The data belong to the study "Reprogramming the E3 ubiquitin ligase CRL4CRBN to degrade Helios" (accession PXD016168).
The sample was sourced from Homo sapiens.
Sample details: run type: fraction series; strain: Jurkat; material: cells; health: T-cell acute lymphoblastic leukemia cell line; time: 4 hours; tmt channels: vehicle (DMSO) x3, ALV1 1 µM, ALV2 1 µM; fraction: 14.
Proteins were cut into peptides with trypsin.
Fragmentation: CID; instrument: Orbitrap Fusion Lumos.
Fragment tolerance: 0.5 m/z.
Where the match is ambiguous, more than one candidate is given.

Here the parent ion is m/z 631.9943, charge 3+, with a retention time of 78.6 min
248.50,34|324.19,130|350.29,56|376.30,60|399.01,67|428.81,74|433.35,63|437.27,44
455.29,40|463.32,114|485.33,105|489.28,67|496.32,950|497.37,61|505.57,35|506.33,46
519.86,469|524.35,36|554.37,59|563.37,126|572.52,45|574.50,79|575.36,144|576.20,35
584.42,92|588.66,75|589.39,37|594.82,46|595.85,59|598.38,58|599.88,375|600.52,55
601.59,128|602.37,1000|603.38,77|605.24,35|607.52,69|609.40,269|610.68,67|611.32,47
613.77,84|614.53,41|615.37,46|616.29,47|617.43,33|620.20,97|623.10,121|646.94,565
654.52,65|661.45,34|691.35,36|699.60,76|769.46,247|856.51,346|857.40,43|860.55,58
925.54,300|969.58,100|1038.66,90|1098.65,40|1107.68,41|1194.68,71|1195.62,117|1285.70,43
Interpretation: [TMT6plex]-DGSLPPELSC[Carbamidomethyl]IPSHR - 0.99
Modified residues: a TMT 6/10/11-plex tag on the N-terminus and carbamidomethylation on C10 | Calculated monoisotopic mass: 1892.9617 Da | Precursor mass error: -0.4 ppm | Explained intensity: 70% | Backbone bonds with an ion: 10 of 14 | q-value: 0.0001 | Protein match: FK506-binding protein 15 (FKBP15, Q5T1M5) | Position in protein: 1022-1036 | Species: Homo sapiens
Peak labels:
496.32  y4
609.40  y5
769.46  y6
856.51  y7
428.81  y7 2+
969.58  y8
485.33  y8 2+
324.19  y8 3+
1098.65  y9
1195.62  y10
598.38  y10 2+
646.94  y11 2+
489.28  b3
602.37  b4
699.60  b5
925.54  b7
463.32  b7 2+
1038.66  b8
519.86  b8 2+
563.37  b9 2+
1285.70  b10
860.55  b14 2+
589.39  y10-H2O 2+
584.42  b4-H2O
1107.68  b9-H2O
554.37  b9-H2O 2+
497.37  y4 isotope
603.38  b4 isotope
857.40  y7 isotope